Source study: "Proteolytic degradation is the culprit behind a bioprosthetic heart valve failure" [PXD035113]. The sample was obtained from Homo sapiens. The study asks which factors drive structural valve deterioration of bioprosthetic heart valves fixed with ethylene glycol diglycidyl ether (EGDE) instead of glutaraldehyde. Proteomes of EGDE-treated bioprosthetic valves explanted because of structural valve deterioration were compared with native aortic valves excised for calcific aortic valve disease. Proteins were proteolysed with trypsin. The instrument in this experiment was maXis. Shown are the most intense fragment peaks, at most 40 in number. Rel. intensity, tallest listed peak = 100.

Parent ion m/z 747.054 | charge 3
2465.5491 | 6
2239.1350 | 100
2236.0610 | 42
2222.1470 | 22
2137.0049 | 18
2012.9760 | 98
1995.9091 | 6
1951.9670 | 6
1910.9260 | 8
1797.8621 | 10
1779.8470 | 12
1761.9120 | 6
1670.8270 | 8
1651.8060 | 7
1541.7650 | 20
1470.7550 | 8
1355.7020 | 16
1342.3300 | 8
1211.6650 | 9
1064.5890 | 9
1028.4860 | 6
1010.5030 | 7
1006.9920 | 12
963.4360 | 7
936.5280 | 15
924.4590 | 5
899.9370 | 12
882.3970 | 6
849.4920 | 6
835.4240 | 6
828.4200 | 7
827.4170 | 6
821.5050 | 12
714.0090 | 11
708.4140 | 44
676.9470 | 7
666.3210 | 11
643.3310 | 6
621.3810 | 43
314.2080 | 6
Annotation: y_5 (621.3810); y_6 (708.4140); y_7 (821.5050); y_8 (936.5280); y_9 (1064.5890); y_10 (1211.6650); y_12 (1355.7020); y_13 (1470.7550); y_14 (1541.7650); y_15++ (835.4240); y_16 (1797.8621); y_18 (2012.9760); y_18++ (1006.9920); b_3 (314.2080); b_10 (1028.4860); y_15-H2O (1651.8060); y_16-H2O (1779.8470); b_10-H2O (1010.5030); b_18-NH3 (1910.9260); precursor (2239.1350)
Peptide: LLSQQQADGSFQDLSPVIHR 0.99
Modifications: none | Elemental formula: C97H155N29O32 | Calculated monoisotopic mass: 2238.1393 Da | Matched intensity: 68% | Backbone bonds with an ion: 13 of 19 | Species: Homo sapiens | Specificity: one end was not made by the enzyme | Order not fixed by the main ion series: G9-S10, P16-R20